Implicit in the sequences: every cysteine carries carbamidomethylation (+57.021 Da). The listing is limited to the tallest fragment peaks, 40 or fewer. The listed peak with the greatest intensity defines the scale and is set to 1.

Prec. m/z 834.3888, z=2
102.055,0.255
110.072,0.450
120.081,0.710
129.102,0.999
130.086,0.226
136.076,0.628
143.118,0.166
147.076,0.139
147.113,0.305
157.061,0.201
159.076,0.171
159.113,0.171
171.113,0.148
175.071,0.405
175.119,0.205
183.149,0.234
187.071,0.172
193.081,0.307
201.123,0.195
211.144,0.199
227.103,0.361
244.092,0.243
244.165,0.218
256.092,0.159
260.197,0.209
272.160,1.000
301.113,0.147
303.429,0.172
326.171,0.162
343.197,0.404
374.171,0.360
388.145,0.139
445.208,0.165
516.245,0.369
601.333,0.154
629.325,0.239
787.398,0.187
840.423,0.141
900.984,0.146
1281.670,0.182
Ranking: {"TGLAPEFAALGESGSSSS": "strong"}
Modified residues: none | Elemental formula: C70H110N18O29 | Theoretical neutral mass: 1666.7686 Da | Intensity explained: 43% | Bonds covered: 5 of 17 | Stretches of unproven order: T1-G2, P5-A8, A9-S16
Annotation: [(193.081, "y2"), (159.076, "b2"), (272.160, "b3"), (343.197, "b4"), (787.398, "b8"), (175.071, "y2-18"), (840.423, "b9-18"), (244.165, "a3"), (374.171, "internal PEF"), (445.208, "internal APEF"), (516.245, "internal PEFAA"), (629.325, "internal PEFAAL"), (102.055, "Imm-E"), (120.081, "Imm-F")]

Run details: The protease here was trypsin. Mass spectrometer: Q Exactive HF-X.